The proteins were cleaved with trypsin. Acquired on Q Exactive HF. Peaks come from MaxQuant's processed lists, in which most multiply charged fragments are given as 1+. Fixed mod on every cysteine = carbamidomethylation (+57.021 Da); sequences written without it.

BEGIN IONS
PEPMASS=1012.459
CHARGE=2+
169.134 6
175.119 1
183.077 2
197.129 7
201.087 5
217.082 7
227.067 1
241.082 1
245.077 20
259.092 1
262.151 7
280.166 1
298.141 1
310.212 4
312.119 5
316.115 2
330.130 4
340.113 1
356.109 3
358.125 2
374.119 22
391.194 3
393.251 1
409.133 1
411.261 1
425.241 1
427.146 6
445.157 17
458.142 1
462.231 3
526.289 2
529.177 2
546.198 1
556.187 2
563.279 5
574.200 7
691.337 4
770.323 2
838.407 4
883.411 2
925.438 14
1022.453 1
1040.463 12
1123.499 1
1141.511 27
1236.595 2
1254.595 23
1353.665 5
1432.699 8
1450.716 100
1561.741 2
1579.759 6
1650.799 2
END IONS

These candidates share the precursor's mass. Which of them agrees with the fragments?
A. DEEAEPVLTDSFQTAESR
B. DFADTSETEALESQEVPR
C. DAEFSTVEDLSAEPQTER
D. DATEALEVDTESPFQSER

Option A. Per candidate, the matched b and y ions number 21 for A, 1 for B, 3 for C and 2 for D.

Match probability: 99%
Peaks accounted for: internal-PV-CO 169.134; y1 175.119; internal-EA-H2O 183.077; internal-PV 197.129; internal-EA 201.087; a2 217.082; b2-H2O 227.067; internal-EE-H2O 241.082; b2 245.077; internal-EE 259.092; y2 262.151; internal-AEP 298.141; internal-PVL 310.212; internal-EEA-H2O 312.119; internal-EEA 330.130; b3-H2O 356.109; b3 374.119; y3 391.194; internal-PVLT 411.261; b4-H2O 427.146; b4 445.157; y4 462.231; internal-PVLTD 526.289; b5-H2O 556.187; y5 563.279; b5 574.200; y6 691.337; b7 770.323; y7 838.407; b8 883.411; y8 925.438; y9-H2O 1022.453; y9 1040.463; y10-H2O 1123.499; y10 1141.511; y11-H2O 1236.595; y11 1254.595; y12 1353.665; y13-H2O 1432.699; y13 1450.716; y14-H2O 1561.741; y14 1579.759; y15 1650.799